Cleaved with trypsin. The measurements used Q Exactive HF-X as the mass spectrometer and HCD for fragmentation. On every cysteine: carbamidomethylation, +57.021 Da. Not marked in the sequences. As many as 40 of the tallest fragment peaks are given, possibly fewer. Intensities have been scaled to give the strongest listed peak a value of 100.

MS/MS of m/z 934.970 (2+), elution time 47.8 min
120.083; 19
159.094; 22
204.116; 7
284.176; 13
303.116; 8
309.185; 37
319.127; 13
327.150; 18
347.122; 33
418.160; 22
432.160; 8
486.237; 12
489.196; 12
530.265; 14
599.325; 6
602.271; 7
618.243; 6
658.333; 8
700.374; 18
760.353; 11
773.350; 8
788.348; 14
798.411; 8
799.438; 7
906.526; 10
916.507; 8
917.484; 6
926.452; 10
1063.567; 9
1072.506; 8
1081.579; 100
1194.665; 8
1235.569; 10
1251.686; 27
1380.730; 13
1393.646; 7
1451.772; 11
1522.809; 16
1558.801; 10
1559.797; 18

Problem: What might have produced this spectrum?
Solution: WCAAEGLPNAVTLSDHK
Match probability: 99%

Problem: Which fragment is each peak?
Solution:
mz,ion
1081.58,y10
347.12,b2
1251.69,y12
159.09,imm. W
418.16,b3
700.37,y6
1522.81,y15
788.35,b7
284.18,y2
319.13,a2
1380.73,y13
489.20,b4
486.24,y4
1451.77,y14
760.35,a7
926.45,prec-NH3++
1063.57,y10-H2O
303.12,int CAA
432.16,int CAAE
1194.67,y11
799.44,y7
599.33,y5
618.24,b5
Probable co-eluting peptide: GFAEASAYDAIDGAPEER [z=2] - y4 530.27, y7 773.35, y10 1072.51, y11 1235.57, y13 1393.65